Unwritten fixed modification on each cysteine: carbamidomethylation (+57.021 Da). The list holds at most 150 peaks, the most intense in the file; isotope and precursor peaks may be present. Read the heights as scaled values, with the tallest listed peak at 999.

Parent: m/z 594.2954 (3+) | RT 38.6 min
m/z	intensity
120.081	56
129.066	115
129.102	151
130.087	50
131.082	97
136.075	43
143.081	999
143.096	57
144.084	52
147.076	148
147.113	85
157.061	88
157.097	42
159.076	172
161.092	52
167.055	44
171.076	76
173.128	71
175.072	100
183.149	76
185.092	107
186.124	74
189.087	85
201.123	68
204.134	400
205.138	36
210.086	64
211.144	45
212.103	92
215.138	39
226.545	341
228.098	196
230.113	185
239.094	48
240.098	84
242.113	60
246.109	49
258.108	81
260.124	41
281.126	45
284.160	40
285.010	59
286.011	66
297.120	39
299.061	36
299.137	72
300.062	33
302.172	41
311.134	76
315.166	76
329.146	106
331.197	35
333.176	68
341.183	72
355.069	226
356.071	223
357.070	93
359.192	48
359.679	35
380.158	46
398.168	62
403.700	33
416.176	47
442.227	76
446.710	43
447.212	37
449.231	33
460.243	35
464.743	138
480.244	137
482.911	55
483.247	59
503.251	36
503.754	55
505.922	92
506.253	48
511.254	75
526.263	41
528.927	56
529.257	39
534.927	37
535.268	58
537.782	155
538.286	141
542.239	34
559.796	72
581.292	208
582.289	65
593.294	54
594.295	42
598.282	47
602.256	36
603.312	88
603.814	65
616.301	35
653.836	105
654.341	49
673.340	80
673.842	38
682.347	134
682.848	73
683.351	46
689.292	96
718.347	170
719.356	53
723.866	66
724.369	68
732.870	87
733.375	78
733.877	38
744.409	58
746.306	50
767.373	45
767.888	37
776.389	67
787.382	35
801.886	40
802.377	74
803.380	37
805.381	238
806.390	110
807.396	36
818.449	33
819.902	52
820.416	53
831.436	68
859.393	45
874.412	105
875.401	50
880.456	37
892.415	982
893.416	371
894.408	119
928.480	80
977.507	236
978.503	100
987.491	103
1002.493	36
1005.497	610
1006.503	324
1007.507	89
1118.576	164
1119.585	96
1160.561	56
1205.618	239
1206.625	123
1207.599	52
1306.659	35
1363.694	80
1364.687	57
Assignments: 120.081 (imm. F), 129.102 (y1-18), 130.087 (y1-17), 131.082 (int AS-28), 143.081 (b2), 144.084 (b2 13C), 147.076 (int SS-28), 147.113 (y1), 157.061 (int SS-18), 159.076 (int AS), 161.092 (int ST-28), 171.076 (int ST-18), 173.128 (int SL-28), 175.072 (int SS), 186.124 (y2-18), 189.087 (int ST), 201.123 (int SL), 204.134 (y2), 205.138 (y2 13C), 212.103 (b3-18), 228.098 (int ASS-18), 230.113 (b3), 242.113 (int TGT-18), 246.109 (int ASS), 260.124 (int TGT), 284.160 (int TSL-18), 299.137 (b4-18), 302.172 (int TSL), 315.166 (y3-18), 333.176 (y3), 359.192 (int GTSL), 359.679 (y6^2), 446.710 (y8^2), 447.212 (y8^2 13C), 480.244 (y4), 503.251 (y9^2), 559.796 (y10^2), 581.292 (y5), 594.295 (prec^3), 603.312 (y11^2), 603.814 (y11^2 13C), 653.836 (y12^2), 654.341 (y12^2 13C), 673.340 (y13-18^2), 673.842 (y13-18^2 13C), 682.347 (y13^2), 682.848 (y13^2 13C), 683.351 (y13^2 13C2), 718.347 (y6), 719.356 (y6 13C), 723.866 (y14-18^2), 724.369 (y14-18^2 13C), 732.870 (y14^2), 733.375 (y14^2 13C), 733.877 (y14^2 13C2), 767.373 (y15-18^2), 787.382 (y7-18), 805.381 (y7), 806.390 (y7 13C), 807.396 (y7 13C2), 819.902 (y16^2), 874.412 (y8-18), 892.415 (y8), 893.416 (y8 13C), 987.491 (y9-18), 1005.497 (y9), 1006.503 (y9 13C), 1007.507 (y9 13C2), 1118.576 (y10), 1119.585 (y10 13C), 1205.618 (y11), 1206.625 (y11 13C), 1306.659 (y12), 1363.694 (y13), 1364.687 (y13 13C)
Sequence: AASSTGTSLISSHTFEGK (confidence 99%)
Modifications: none
Formula: C75H121N21O29
Precursor error: +0.3 ppm
Matched intensity: 64%
Bond coverage: 16 of 17
Precursor neutral mass: 1779.864 Da
Specificity: one end was not made by the enzyme

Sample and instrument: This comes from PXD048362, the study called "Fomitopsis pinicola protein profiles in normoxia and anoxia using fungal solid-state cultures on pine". Source organism: Fomitopsis pinicola. Proteins run briefly into SDS-PAGE, excised as a single band, trypsin digested; peptides analysed by LC-MS/MS on an Orbitrap (Q-Exactive HF / Exploris 480). Cleaved with trypsin. Spectra from Orbitrap Exploris 480.